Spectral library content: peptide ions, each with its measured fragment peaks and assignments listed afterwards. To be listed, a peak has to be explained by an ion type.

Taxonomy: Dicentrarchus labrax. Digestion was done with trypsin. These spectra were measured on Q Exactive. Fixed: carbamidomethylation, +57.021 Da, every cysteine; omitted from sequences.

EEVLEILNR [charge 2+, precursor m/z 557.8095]
> 84.045 14.2 <imm. E-H2O>
> 86.097 100.0 <imm. L/I>
> 102.055 14.6 <a1>
> 158.092 3.3 <y1-NH3>
> 175.119 20.9 <y1>
> 185.165 14.2 <int VL-CO>
> 199.180 2.0 <int IL-CO>
> 201.123 19.1 <int EV-CO>
> 213.159 10.3 <int VL>
> 215.139 9.5 <int LE-CO>
> 227.175 3.1 <int IL>
> 228.134 2.0 <int LN>
> 229.118 10.9 <int EV>
> 231.097 26.2 <a2>
> 241.081 23.5 <b2-H2O>
> 243.134 24.2 <int LE>
> 259.092 54.7 <b2>
> 272.135 9.2 <y2-NH3>
> 289.161 14.6 <y2>
> 340.150 22.0 <b3-H2O>
> 342.201 8.2 <int EVL>
> 356.217 2.2 <int LEI>
> 358.161 13.9 <b3>
> 385.219 6.1 <y3-NH3>
> 402.245 39.2 <y3>
> 453.233 7.6 <b4-H2O>
> 498.304 3.6 <y4-NH3>
> 515.330 59.5 <y4>
> 626.361 9.3 <y5-H2O>
> 644.372 80.5 <y5>
> 740.431 2.3 <y6-NH3>
> 757.455 59.0 <y6>
> 856.524 22.4 <y7>
Conf.: very strong, 99%

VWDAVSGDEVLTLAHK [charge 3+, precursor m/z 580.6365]
> 129.102 53.4 <y1-H2O>
> 130.086 19.5 <y1-NH3>
> 147.113 42.2 <y1>
> 159.092 84.7 <imm. W>
> 258.160 87.2 <a2>
> 260.088 21.0 <int SGD>
> 266.161 27.1 <y2-H2O>
> 284.172 47.7 <y2>
> 286.139 39.1 <int DAV>
> 286.155 43.4 <b2>
> 355.209 29.6 <y3>
> 373.150 29.3 <int WDA>
> 389.130 22.5 <int SGDE>
> 401.184 28.3 <b3>
> 468.293 32.9 <y4>
> 472.218 27.1 <b4>
> 569.341 76.7 <y5>
> 585.311 23.4 <y11^2>
> 682.424 100.0 <y6>
> 781.491 34.1 <y7>
> 910.536 22.4 <y8>
> 1082.581 46.4 <y10>
> 1169.615 91.1 <y11>
Conf.: very strong, 99%

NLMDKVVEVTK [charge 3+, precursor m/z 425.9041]
> 102.055 12.8 <imm. E>
> 104.053 43.7 <imm. M>
> 129.102 99.4 <y1-H2O>
> 130.087 30.2 <y1-NH3>
> 147.113 38.3 <y1>
> 183.113 37.1 <int VT-H2O>
> 200.139 100.0 <a2>
> 201.124 21.9 <int VT>
> 228.134 11.5 <b2>
> 229.118 14.7 <int VE>
> 230.150 19.8 <y2-H2O>
> 244.129 20.8 <int DK>
> 248.161 49.6 <y2>
> 328.186 7.4 <int VVE>
> 347.229 26.4 <y3>
> 393.242 9.4 <y7-NH3^2>
> 458.260 22.5 <y4-H2O>
> 476.271 39.6 <y4>
> 524.787 11.8 <y9^2>
> 557.327 6.6 <y5-H2O>
> 575.340 53.4 <y5>
> 674.409 36.3 <y6>
> 802.502 14.3 <y7>
> 917.525 12.0 <y8>
Conf.: very strong, 99%

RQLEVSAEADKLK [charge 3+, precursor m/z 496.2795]
> 129.102 31.1 <y1-H2O>
> 131.081 14.0 <int SA-CO>
> 147.113 12.9 <y1>
> 159.076 11.3 <int SA>
> 173.092 11.6 <int AE-CO>
> 201.087 13.5 <int AE>
> 260.197 9.1 <y2>
> 285.167 12.5 <b2>
> 343.199 9.0 <y6-H2O^2>
> 388.290 15.1 <y3>
> 398.250 34.1 <b3>
> 431.236 9.7 <y8^2>
> 499.298 20.2 <a4>
> 503.319 15.5 <y4>
> 527.294 100.0 <b4>
> 574.355 28.3 <y5>
> 598.366 17.4 <a5>
> 626.363 40.2 <b5>
> 685.390 14.2 <y6-H2O>
> 695.382 20.7 <b6-H2O>
> 703.398 31.5 <y6>
> 713.389 14.2 <b6>
> 756.433 8.4 <a7>
> 774.434 15.3 <y7>
> 784.432 16.6 <b7>
> 861.463 23.0 <y8>
Conf.: very strong, 99%

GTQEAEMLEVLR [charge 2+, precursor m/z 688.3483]
> 101.071 77.8 <imm. Q>
> 102.055 8.6 <imm. E>
> 131.081 13.8 <a2>
> 141.066 56.1 <b2-H2O>
> 158.092 11.1 <y1-NH3>
> 159.076 13.9 <b2>
> 175.119 42.1 <y1>
> 201.087 20.9 <int EA>
> 212.103 18.0 <int TQ-H2O>
> 213.159 11.0 <int VL>
> 230.113 10.3 <int TQ>
> 240.098 9.5 <int QE-H2O>
> 258.108 26.7 <int QE>
> 269.124 34.2 <b3-H2O>
> 287.135 9.1 <b3>
> 288.202 15.4 <y2>
> 329.145 15.8 <int QEA>
> 374.173 6.9 <int EML>
> 387.271 29.6 <y3>
> 398.166 9.1 <b4-H2O>
> 416.176 8.2 <b4>
> 469.203 9.6 <b5-H2O>
> 516.314 39.0 <y4>
> 600.307 24.9 <y10-H2O^2>
> 629.398 44.2 <y5>
> 760.438 75.7 <y6>
> 871.468 10.2 <y7-H2O>
> 889.480 81.6 <y7>
> 960.517 100.0 <y8>
> 1071.544 13.3 <y9-H2O>
> 1089.560 58.3 <y9>
> 1200.587 10.6 <y10-NH3>
Conf.: very strong, 99%

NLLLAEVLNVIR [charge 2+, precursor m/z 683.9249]
> 158.092 1.6 <y1-NH3>
> 175.119 17.5 <y1>
> 185.129 2.6 <int LA>
> 199.180 11.9 <int LL-CO>
> 200.139 91.8 <a2>
> 201.087 2.7 <int AE>
> 211.108 3.3 <b2-NH3>
> 227.175 9.7 <int LL>
> 228.134 71.9 <b2>
> 271.176 3.6 <y2-NH3>
> 288.203 7.5 <y2>
> 298.213 1.8 <int LLA>
> 300.155 2.9 <int AEV>
> 313.223 10.4 <a3>
> 314.171 3.1 <int LAE>
> 323.207 9.9 <b3-H2O>
> 324.192 10.0 <b3-NH3>
> 327.202 3.7 <int VLN>
> 341.218 94.1 <b3>
> 387.271 4.2 <y3>
> 413.238 2.6 <int LAEV>
> 427.254 1.9 <int LLAE>
> 437.276 2.0 <b4-NH3>
> 454.302 5.8 <b4>
> 484.287 3.6 <y4-NH3>
> 497.344 2.0 <a5>
> 501.314 18.8 <y4>
> 508.313 1.9 <b5-NH3>
> 525.340 3.1 <b5>
> 597.371 1.9 <y5-NH3>
> 614.398 26.9 <y5>
> 637.352 1.4 <b6-NH3>
> 654.381 2.6 <b6>
> 713.466 32.2 <y6>
> 736.421 1.5 <b7-NH3>
> 753.449 2.2 <b7>
> 824.501 2.1 <y7-H2O>
> 842.508 45.1 <y7>
> 895.533 2.1 <y8-H2O>
> 896.523 2.7 <y8-NH3>
> 913.546 100.0 <y8>
> 1009.610 2.3 <y9-NH3>
> 1026.630 85.4 <y9>
> 1139.714 31.9 <y10>
Conf.: very strong, 99%